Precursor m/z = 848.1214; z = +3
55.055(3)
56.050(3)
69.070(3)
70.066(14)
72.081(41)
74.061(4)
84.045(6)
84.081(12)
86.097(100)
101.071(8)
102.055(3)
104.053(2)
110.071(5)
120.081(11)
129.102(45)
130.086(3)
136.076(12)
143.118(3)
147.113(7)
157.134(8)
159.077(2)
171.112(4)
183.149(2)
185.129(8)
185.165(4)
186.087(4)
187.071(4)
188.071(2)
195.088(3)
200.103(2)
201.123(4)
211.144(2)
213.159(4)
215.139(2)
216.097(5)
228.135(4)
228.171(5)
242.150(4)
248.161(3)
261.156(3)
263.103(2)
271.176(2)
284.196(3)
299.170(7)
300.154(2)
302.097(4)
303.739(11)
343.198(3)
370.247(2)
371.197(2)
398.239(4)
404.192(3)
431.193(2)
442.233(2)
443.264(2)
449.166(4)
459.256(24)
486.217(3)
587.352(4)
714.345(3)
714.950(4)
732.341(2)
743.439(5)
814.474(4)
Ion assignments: [(147.113, "y1+ +K"), (74.061, "y1++"), (248.161, "y2+ +T"), (459.256, "y4+ +PN"), (587.352, "y5+ +K"), (743.439, "y7+ +GV"), (814.474, "y8+ +A"), (443.264, "y9++ +A"), (228.171, "b2+ +VK"), (343.198, "b3+ +D"), (714.345, "b7+"), (129.102, "y1-H2O+"), (130.086, "y1-NH3+"), (442.233, "y4-NH3+"), (211.144, "b2-NH3+"), (143.118, "int VA-CO"), (157.134, "int LA-CO"), (159.077, "int DA-CO"), (171.112, "int VA"), (185.129, "int LA"), (185.165, "int IV-CO"), (186.087, "int GQ"), (187.071, "int DA"), (200.103, "int AAG"), (213.159, "int IV"), (216.097, "int NT"), (228.135, "int QV"), (242.150, "int VAA"), (263.103, "int FD"), (284.196, "int AIV"), (299.170, "int VAAG"), (300.154, "int ADL"), (302.097, "int DDA"), (449.166, "int FDAD"), (70.066, "immonium P"), (72.081, "immonium V"), (84.045, "immonium Q-NH3"), (84.081, "immonium K-NH3"), (86.097, "immonium L/I"), (101.071, "immonium Q"), (120.081, "immonium F")]
Top hit: VKDDAGQVFDADLAIVAAGVKPNTK, highly likely, 90%
Modified residues: none
Molecular formula: C112H184N30O37
Monoisotopic mass: 2541.3439 Da
Mass error: -0.6 ppm
Explained intensity: 82%
Backbone bonds with an ion: 10 of 24
Source protein: Or a related oxidoreductase (FadH2) (R53137_KAKDMLNK_01326, A0ABM9MZJ6)
Protein's organism: Fructobacillus tropaeoli
Neutral mass: 2541.342 Da
Residues the ladder does not order: V1-K2, D4-Q7, V8-V16, G19-V20, P22-N23

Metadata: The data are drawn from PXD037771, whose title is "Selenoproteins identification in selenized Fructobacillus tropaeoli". The sample originates from Fructobacillus tropaeoli. Experimental condition: strain: CRL 2034; material: cell-free extract; medium: MRSf; time: 24 h growth; extract: size-exclusion chromatography selenium peak fraction, trypsin digest. Peptides were produced with trypsin as the protease. Instrument used: Q Exactive HF. Fragmentation used: HCD.